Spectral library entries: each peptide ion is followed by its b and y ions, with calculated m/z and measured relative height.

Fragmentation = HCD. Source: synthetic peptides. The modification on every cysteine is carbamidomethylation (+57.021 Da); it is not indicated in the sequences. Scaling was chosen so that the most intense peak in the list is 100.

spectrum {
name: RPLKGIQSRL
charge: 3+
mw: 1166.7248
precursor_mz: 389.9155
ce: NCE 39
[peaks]
mz[132.102] = 2 "y1+"
mz[254.161] = 39 "b2+"
mz[276.684] = 13 "b5++"
mz[288.203] = 6 "y2+"
mz[333.227] = 1 "b6++"
mz[367.245] = 52 "b3+"
mz[375.235] = 42 "y3+"
mz[401.251] = 3 "y7++"
mz[495.340] = 23 "b4+"
mz[503.294] = 100 "y4+"
mz[552.362] = 29 "b5+"
mz[616.378] = 11 "y5+"
mz[673.399] = 38 "y6+"
mz[801.494] = 8 "y7+"
mz[914.578] = 2 "y8+"
mz[1011.631] = 2 "y9+"
}

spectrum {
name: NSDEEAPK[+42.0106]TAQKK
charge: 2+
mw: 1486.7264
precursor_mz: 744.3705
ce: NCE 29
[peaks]
mz[147.113] = 4 "y1+"
mz[202.082] = 19 "b2+"
mz[275.208] = 5 "y2+"
mz[317.109] = 9 "b3+"
mz[403.266] = 2 "y3+"
mz[421.758] = 7 "y7++"
mz[446.152] = 17 "b4+"
mz[457.277] = 4 "y8++"
mz[474.303] = 9 "y4+"
mz[521.798] = 2 "y9++"
mz[575.194] = 14 "b5+"
mz[575.351] = 11 "y5+"
mz[586.320] = 10 "y10++"
mz[643.833] = 15 "y11++"
mz[646.231] = 11 "b6+"
mz[687.349] = 17 "y12++"
mz[745.457] = 2 "y6+"
mz[842.509] = 100 "y7+"
mz[913.547] = 45 "y8+"
mz[1042.589] = 23 "y9+"
mz[1171.632] = 12 "y10+"
mz[1286.659] = 14 "y11+"
}

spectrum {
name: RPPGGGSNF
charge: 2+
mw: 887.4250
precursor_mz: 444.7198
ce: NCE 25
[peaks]
mz[166.086] = 54 "y1+"
mz[254.161] = 20 "b2+"
mz[261.643] = 5 "b6++"
mz[280.129] = 14 "y2+"
mz[305.159] = 11 "b7++"
mz[362.180] = 8 "b8++"
mz[408.235] = 7 "b4+"
mz[465.257] = 14 "b5+"
mz[522.278] = 39 "b6+"
mz[609.310] = 55 "b7+"
mz[635.278] = 9 "y7+"
mz[723.353] = 100 "b8+"
}